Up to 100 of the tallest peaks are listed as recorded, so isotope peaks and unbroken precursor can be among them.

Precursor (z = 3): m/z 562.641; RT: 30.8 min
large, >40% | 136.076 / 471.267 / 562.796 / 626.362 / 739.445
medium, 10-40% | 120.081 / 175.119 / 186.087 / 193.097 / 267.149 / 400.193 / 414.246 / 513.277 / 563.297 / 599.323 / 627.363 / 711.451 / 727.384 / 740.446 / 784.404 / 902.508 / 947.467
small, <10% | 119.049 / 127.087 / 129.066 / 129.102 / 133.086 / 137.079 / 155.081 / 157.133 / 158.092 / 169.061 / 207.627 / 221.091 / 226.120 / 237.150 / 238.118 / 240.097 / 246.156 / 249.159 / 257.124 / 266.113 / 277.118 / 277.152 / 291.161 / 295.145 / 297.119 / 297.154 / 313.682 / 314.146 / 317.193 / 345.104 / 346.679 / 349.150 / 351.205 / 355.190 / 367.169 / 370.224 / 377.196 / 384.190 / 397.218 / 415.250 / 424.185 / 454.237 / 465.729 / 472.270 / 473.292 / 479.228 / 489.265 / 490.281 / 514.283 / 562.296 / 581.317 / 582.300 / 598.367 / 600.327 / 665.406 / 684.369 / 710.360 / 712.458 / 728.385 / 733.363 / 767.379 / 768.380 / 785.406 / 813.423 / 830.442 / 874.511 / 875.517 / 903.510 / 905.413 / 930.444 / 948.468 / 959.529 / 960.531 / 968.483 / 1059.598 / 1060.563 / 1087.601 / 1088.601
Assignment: RAD(+57.02)ILLYGQQGPAAR - 40% or (+57.02)-RADILLYGQQGPAAR - 25%
Localization is not certain.
Labelled peaks for the first candidate: 127.087 -> internal GP-CO, 136.076 -> imm Y, 137.079 -> imm Y M+1, 155.081 -> internal GP, 158.092 -> y1-NH3, 175.119 -> y1, 186.087 -> internal GQ, 193.097 -> internal YG-CO, 207.627 -> y4++, 221.091 -> internal YG, 226.120 -> internal GPA, 246.156 -> y2, 249.159 -> internal LY-CO, 257.124 -> internal QQ, 277.152 -> internal LY, 297.154 -> internal GPAA, 313.682 -> b5++, 314.146 -> internal GQQ, 317.193 -> y3, 349.150 -> internal YGQ, 370.224 -> b6++, 384.190 -> y8-NH3++, 397.218 -> y4-NH3, 400.193 -> b3, 414.246 -> y4, 415.250 -> y4 M+1, 454.237 -> y5-NH3, 465.729 -> y9-NH3++, 471.267 -> y5, 472.270 -> y5 M+1, 513.277 -> b4, 514.283 -> b4 M+1, 582.300 -> y6-NH3, 598.367 -> a5, 599.323 -> y6, 600.327 -> y6 M+1, 626.362 -> b5, 627.363 -> b5 M+1, 710.360 -> y7-NH3, 711.451 -> a6, 712.458 -> a6 M+1, 727.384 -> y7, 728.385 -> y7 M+1, 739.445 -> b6, 740.446 -> b6 M+1, 767.379 -> y8-NH3, 768.380 -> y8-NH3 M+1, 784.404 -> y8, 785.406 -> y8 M+1, 874.511 -> a7, 875.517 -> a7 M+1, 902.508 -> b7, 903.510 -> b7 M+1, 930.444 -> y9-NH3, 947.467 -> y9, 948.468 -> y9 M+1, 959.529 -> b8, 960.531 -> b8 M+1

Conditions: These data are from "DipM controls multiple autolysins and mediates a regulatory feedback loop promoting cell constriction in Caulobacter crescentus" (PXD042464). Sample: Caulobacter vibrioides. Sample details: strain: NA1000 derivative; material: cells; extract: anti-FLAG co-immunoprecipitation after formaldehyde crosslinking. Protein cleavage by trypsin. MS/MS on Q Exactive Plus, fragmentation by HCD.